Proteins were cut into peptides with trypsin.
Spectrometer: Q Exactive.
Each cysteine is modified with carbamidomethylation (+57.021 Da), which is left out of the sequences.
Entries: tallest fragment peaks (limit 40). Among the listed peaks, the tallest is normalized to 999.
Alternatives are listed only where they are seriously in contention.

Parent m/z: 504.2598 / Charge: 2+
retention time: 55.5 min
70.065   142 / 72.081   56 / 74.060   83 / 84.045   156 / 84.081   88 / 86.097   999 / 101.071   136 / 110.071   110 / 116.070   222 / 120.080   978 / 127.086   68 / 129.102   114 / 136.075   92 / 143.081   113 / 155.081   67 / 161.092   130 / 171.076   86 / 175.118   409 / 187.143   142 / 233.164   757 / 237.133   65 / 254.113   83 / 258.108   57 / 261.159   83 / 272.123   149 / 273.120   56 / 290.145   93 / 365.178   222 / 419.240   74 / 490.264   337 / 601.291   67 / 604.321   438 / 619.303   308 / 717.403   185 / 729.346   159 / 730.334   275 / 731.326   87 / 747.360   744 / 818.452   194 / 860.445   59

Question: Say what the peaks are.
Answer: {"175.118": "y1", "290.145": "y2", "490.264": "y4", "619.303": "y5", "747.360": "y6", "860.445": "y7", "261.159": "b2", "273.120": "y2-NH3", "601.291": "y5-H2O", "729.346": "y6-H2O", "730.334": "y6-NH3", "365.178": "y6-H2O++", "233.164": "a2", "258.108": "internal QE", "84.045": "Imm-E-H2O", "86.097": "Imm-L/I", "101.071": "Imm-Q", "120.080": "Imm-F"}

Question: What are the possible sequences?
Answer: {"FIQESLDR": "99%"}
Likely co-fragmented peptide: STTINAMLR, 2+, precursor 503.77. Ions: y3 419.240, y5 604.321, y6 717.403, y7 818.452